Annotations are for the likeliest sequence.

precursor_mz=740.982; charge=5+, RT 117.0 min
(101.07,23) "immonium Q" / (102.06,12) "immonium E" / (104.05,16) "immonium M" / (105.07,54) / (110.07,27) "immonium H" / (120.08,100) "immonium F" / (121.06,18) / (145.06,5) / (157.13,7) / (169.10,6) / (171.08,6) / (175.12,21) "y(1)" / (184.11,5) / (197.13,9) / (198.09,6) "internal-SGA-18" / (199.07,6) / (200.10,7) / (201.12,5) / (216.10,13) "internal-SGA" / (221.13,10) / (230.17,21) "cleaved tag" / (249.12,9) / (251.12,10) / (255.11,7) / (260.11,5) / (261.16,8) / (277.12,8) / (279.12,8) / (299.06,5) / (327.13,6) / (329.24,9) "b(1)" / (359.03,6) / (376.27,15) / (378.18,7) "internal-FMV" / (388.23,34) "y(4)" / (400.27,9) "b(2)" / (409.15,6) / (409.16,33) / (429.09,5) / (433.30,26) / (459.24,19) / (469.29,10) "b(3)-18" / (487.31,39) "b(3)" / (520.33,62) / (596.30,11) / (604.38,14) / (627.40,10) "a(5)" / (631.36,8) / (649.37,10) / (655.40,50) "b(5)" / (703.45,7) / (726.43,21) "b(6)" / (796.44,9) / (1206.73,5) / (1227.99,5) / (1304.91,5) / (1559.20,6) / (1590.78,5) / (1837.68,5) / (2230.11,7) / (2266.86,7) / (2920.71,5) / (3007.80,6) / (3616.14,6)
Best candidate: (tmt)-VASPAAQSGAIFMVIENHGASDDRLVSAATDAAAR isolated at M+2
Conf.: 60%
Measured neutral mass: 3699.874 Da (M+2 peak)

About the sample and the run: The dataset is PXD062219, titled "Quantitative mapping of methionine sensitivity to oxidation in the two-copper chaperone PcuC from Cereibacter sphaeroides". The sample was obtained from Cereibacter sphaeroides. Recorded for this sample: material: purified recombinant protein (PcuC). Digested with trypsin. Instrument = Q Exactive.